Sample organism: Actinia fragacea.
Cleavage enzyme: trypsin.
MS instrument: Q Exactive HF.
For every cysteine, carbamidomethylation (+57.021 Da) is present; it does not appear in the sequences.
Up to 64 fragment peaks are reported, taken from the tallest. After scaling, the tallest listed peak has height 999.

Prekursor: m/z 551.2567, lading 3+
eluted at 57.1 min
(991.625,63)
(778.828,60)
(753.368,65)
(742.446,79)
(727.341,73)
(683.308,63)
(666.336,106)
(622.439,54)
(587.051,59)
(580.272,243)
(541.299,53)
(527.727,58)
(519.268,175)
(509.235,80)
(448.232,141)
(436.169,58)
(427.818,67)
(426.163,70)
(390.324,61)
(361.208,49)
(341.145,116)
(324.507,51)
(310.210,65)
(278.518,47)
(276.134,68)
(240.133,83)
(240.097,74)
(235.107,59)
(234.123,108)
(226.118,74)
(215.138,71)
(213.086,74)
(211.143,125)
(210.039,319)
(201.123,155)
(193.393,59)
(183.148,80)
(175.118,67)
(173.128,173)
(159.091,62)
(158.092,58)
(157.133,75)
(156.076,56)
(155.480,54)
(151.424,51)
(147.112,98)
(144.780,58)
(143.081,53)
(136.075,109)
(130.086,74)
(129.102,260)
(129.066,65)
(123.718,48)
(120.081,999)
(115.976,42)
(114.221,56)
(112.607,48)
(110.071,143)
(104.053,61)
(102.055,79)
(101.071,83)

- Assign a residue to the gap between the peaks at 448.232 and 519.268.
  Observed difference: 71.036. Matching residue: alanine (A). Residue mass: 71.037.

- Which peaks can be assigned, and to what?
  y1 175.118
y4 448.232
y5 519.268
y6 666.336
y7 753.368
b2 226.118
b3 341.145
b5 509.235
b6 580.272
b7 727.341
y1-NH3 158.092
internal PAA 240.133
internal AFG 276.134
imm. Q 101.071
imm. M 104.053
imm. F 120.081

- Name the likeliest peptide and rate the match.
  - PQDPAAFGDSFAAMAR - 99%

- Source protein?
  Lysosomal alpha-glucosidase-like (LOC116308764, A0A6P8J4W8, Actinia tenebrosa), residues 642 to 657.